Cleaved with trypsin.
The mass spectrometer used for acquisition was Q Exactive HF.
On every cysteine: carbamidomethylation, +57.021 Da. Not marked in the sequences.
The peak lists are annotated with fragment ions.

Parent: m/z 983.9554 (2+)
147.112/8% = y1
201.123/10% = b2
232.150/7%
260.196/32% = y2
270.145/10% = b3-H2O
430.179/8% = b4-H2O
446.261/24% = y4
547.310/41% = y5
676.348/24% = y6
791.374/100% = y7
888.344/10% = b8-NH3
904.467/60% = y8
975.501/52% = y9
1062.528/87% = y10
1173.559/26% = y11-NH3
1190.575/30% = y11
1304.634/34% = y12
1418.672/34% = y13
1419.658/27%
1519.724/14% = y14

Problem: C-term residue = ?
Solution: K = lysine.

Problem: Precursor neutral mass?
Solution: 1965.896 Da, found by subtracting 1.00728 from the m/z and multiplying the difference by 2.

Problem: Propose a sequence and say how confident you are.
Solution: ISSCTNNQSAIDETGELK (prob. 99%)

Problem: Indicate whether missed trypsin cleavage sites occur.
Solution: It has none.

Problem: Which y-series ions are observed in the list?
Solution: y1, y2, y4, y5, y6, y7, y8, y9, y10, y11, y12, y13 and y14.

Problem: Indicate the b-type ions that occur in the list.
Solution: b2.